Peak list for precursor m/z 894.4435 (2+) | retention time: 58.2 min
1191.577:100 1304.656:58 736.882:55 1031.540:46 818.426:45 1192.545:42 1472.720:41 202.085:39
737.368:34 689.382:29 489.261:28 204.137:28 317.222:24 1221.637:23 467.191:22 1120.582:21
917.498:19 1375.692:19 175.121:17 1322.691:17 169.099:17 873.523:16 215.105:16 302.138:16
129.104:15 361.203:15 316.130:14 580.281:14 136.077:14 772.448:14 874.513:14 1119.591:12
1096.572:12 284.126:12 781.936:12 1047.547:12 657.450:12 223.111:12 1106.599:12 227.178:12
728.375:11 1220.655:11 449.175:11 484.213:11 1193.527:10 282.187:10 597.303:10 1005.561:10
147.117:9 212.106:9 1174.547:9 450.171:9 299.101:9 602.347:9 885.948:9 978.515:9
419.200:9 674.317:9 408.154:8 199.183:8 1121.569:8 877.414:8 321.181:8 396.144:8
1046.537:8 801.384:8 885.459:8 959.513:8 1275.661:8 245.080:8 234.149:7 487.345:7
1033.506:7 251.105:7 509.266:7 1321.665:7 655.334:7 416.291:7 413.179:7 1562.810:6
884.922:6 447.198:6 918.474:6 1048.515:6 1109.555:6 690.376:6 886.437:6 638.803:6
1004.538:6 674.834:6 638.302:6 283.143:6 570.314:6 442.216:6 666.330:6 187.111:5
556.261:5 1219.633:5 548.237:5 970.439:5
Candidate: SNNPALC[Carbamidomethyl]NVESIQWR (99%)
PTMs: carbamidomethylation on C7 | Elemental formula: C75H118N24O25S | Calculated mass: 1786.8421 Da | Precursor mass error: +17.0 ppm | Bonds covered: 13 of 14 | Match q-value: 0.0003 | From protein: Epidermal growth factor receptor (EGFR, P00533) | Neutral mass: 1786.872 Da
Identified fragments: 169.099 [PA internal], 175.121 [y1], 202.085 [b2], 212.106 [NP internal], 282.187 [PAL internal], 283.143 [NPA internal], 299.101 [b3-NH3], 316.130 [b3], 361.203 [y2], 413.179 [b4], 442.216 [PALC[Carbamidomethyl] internal], 467.191 [b5-NH3], 484.213 [b5], 489.261 [y3], 556.261 [PALC[Carbamidomethyl]N internal], 580.281 [b6-NH3], 597.303 [b6], 602.347 [y4], 655.334 [PALC[Carbamidomethyl]NV internal], 689.382 [y5], 728.375 [y12-NH3^2], 736.882 [y12^2], 818.426 [y6], 917.498 [y7], 970.439 [b9], 1031.540 [y8], 1174.547 [y9-NH3], 1191.577 [y9], 1304.656 [y10], 1375.692 [y11]

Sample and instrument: The biological material was derived from Homo sapiens. The sample: strain: HK-2; material: cells; treatment: sodium oxalate. Proteins were proteolysed with trypsin. Setup: Q Exactive, HCD.